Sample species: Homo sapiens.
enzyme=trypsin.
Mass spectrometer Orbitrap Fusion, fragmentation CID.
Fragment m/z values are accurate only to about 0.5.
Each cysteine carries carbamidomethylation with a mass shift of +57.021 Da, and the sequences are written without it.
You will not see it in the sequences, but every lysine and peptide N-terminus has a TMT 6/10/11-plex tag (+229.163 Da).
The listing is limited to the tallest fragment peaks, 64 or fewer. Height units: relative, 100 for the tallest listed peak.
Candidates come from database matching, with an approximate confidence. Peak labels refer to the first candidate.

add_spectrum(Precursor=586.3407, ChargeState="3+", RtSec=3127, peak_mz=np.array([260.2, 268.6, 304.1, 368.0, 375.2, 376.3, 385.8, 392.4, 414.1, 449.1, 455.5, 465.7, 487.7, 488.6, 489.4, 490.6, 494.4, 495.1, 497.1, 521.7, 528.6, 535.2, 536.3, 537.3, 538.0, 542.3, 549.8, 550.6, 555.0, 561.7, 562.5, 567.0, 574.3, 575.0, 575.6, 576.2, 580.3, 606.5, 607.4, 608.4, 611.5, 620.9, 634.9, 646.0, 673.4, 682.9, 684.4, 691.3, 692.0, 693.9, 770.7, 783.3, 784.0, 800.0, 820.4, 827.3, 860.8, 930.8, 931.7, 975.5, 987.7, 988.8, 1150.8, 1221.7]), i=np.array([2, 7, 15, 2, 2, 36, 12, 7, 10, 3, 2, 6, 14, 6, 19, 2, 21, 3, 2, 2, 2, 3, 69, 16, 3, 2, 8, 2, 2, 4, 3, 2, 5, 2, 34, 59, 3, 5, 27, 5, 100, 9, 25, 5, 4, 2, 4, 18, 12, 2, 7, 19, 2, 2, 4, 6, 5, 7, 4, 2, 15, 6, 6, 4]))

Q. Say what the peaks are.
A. y1 (376.3); y2 (536.3); y3 (607.4); y3^2 (304.1); y4^2 (385.8); y5^2 (414.1); y6^2 (487.7); b4 (684.4); b5^2 (392.4); b7 (987.7); b7^2 (494.4); b8 (1150.8); b8^2 (576.2); b9 (1221.7); b9^2 (611.5); b10^2 (691.3); y3 iso1 (608.4); b7 iso1 (988.8)

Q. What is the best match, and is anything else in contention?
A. VELLVFGYACK
Est. probability: 99%